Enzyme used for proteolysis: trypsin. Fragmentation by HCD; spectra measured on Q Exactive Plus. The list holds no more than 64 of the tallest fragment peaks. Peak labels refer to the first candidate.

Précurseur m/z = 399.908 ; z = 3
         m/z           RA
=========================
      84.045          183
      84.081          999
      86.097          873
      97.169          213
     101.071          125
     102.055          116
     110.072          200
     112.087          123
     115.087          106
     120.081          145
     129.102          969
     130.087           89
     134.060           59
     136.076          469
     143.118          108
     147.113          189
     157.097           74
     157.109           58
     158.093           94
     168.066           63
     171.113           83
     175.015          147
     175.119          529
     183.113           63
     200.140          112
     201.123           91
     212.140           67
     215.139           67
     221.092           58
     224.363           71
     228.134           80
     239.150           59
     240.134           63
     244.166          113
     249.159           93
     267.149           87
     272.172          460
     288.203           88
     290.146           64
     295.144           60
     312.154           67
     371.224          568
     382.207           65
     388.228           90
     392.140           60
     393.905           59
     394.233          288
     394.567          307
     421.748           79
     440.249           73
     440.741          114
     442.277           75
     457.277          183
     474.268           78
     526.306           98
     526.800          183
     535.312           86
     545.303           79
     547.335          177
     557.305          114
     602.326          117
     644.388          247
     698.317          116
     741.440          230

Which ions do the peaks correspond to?
- y1 +R, 175.119
- y2 +P, 272.172
- y4 +FK, 547.335
- y5 +P, 644.388
- y6 +P, 741.440
- y6^2, 371.224
- y7^2 +T, 421.748
- y9^2 +QV, 535.312
- b4, 457.277
- y1-H2O, 157.109
- y1-NH3, 158.093
- y9-H2O^2, 526.306
- y9-NH3^2, 526.800
- b2-H2O, 239.150
- b2-NH3, 240.134
- b2-H2O^2, 120.081
- b4-NH3, 440.249
- parent-H2O^3, 393.905
- parent-NH3^3, 394.233
- imm. Q-NH3, 84.045
- imm. K-NH3, 84.081
- imm. Q, 101.071
- imm. R-NH3, 112.087
- parent-NH3^3 M+1, 394.567

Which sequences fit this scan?
KQVTPPFKPR
Confidence: confident, 99%

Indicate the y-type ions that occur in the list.
y1, y2, y4, y5, y6, y7 and y9.

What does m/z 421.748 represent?
The ion y7^2 accounts for m/z 421.748: the last 7 residues (TPPFKPR), charge 2+.

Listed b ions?
b4.

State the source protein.
Atypical protein kinase C (aPKC, A1Z9X0), residues 543 to 552.